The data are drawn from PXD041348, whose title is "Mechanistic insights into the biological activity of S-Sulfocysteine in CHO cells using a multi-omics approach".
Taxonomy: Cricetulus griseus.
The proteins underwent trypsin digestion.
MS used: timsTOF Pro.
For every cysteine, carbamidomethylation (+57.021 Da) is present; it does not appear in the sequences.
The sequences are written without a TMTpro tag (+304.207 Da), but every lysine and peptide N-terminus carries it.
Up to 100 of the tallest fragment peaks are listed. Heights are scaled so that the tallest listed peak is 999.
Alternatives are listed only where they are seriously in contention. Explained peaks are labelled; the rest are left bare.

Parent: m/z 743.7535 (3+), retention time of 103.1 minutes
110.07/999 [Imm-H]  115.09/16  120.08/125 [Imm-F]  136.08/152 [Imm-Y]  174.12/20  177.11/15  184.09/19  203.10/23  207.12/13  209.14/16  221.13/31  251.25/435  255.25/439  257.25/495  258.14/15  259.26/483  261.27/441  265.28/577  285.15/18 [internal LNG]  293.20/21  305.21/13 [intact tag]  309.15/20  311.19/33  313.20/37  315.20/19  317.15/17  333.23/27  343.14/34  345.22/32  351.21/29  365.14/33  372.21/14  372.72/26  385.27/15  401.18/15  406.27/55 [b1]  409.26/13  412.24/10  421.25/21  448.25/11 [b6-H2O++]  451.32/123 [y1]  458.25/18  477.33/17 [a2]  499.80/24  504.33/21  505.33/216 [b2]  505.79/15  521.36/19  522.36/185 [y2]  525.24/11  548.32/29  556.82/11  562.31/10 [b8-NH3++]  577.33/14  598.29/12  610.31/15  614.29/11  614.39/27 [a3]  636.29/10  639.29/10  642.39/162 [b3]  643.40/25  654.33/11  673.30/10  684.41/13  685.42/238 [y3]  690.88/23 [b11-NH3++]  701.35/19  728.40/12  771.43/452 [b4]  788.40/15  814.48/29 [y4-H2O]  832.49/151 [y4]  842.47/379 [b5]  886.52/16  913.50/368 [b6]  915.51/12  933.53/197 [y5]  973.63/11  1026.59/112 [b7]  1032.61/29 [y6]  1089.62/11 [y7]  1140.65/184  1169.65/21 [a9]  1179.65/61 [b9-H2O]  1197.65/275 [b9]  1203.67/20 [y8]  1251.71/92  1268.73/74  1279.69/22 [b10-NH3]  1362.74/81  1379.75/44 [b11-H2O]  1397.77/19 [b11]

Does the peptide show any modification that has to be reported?
No, none to report.

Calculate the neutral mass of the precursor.
It comes to 2228.239 Da, via (m/z − 1.00728) × 3.

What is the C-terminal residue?
It is lysine (K).

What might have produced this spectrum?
{"TVHEAALNGVTFYAK": "almost certain"}

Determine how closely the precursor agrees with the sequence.
The error is -2.9 ppm, given a calculated m/z of 743.7556.